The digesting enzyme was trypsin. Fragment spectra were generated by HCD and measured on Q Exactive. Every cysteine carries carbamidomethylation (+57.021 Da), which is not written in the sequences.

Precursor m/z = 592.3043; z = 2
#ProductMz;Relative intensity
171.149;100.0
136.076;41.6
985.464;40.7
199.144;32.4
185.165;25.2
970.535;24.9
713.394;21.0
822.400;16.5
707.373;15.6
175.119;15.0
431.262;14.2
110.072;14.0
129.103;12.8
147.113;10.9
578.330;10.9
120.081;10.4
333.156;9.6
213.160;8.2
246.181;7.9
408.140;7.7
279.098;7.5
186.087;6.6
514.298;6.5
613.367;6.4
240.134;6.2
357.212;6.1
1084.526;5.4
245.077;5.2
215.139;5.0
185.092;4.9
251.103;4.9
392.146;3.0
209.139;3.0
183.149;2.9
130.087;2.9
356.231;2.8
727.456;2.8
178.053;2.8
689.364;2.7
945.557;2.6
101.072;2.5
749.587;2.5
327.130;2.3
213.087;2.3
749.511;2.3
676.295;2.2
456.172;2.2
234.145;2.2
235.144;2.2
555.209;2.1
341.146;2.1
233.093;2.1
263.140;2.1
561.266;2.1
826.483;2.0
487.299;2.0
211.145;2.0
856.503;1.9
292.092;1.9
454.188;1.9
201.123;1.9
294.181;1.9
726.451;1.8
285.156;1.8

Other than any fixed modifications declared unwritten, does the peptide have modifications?
The answer is no.

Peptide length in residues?
10 residues in total.

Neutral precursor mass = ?
Neutral mass = 2 × (m/z − 1.00728) = 1182.594 Da.

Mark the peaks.
a2 (171.149) | Y immonium (136.076) | y8 (985.464) | b2 (199.144) | y7 (822.400) | y6 (707.373) | y4 (431.262) | y1-H2O (129.103) | y1 (147.113) | y5 (578.330) | F immonium (120.081) | int. FGQ (333.156) | y2 (246.181) | int. YDE (408.140) | int. YD (279.098) | int. GQ (186.087) | y3-NH3 (357.212) | y9 (1084.526) | int. DE (245.077) | int. YD-CO (251.103) | int. DEF (392.146) | y1-NH3 (130.087) | y3-H2O (356.231) | y6-H2O (689.364) | Q immonium (101.072) | int. VY-CO (235.144) | int. YDEF (555.209) | int. VY (263.140) | int. GQV (285.156)

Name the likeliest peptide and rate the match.
VVYDEFGQVK, 99%

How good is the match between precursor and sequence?
The calculated m/z comes out at 592.3033, for an error of +1.7 ppm.

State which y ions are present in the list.
y1, y2, y4, y5, y6, y7, y8 and y9.

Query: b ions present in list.
b2.

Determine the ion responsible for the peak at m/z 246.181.
m/z 246.181 is identified as y2, representing the last 2 residues (VK), charge 1+.